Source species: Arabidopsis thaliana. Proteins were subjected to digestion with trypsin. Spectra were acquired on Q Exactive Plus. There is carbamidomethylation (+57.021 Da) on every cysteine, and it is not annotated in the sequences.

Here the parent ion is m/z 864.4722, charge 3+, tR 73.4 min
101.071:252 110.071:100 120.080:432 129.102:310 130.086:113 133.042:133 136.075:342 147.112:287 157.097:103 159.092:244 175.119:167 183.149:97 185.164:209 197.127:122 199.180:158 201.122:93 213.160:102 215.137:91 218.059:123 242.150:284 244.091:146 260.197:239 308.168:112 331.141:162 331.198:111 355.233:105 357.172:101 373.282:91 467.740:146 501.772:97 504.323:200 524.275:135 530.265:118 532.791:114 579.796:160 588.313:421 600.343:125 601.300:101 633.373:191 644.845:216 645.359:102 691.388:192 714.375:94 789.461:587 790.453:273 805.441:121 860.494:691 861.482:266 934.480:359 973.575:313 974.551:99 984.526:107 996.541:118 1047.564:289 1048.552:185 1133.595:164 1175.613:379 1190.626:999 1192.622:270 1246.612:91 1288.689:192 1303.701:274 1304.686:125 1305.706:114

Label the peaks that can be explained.
y1 at 147.112 | y2 at 260.197 | y3 at 373.282 | y4 at 504.323 | y5 at 633.373 | y7 at 789.461 | y8 at 860.494 | y9 at 973.575 | y10 at 1133.595 | y11 at 1190.626 | y12 at 1303.701 | b3 at 308.168 | b7 at 691.388 | b8 at 805.441 | b9 at 934.480 | b9++ at 467.740 | b10 at 1047.564 | b10++ at 524.275 | b11 at 1175.613 | b11++ at 588.313 | b12 at 1288.689 | b12++ at 644.845 | y1-H2O at 129.102 | y1-NH3 at 130.086 | y19-H2O++ at 1048.552 | b11-NH3++ at 579.796 | int(GV) at 157.097 | int(GC) at 218.059 | int(LQ) at 242.150 | int(NE) at 244.091 | int(LGC) at 331.141 | int(LQL) at 355.233 | immonium Q at 101.071 | immonium H at 110.071 | immonium C(cam) at 133.042

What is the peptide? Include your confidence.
{"IGHLGNVNELQLLGCLAGVEMILK": "firm"}

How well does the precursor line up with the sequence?
Calculated m/z 864.4731 implies an error of -1.1 ppm.

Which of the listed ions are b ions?
b3, b7, b8, b9, b10, b11 and b12.

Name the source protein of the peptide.
Serine--glyoxylate aminotransferase (AGT1, Q56YA5), residues 348 to 371 (not unique: other genes encoding it, 1).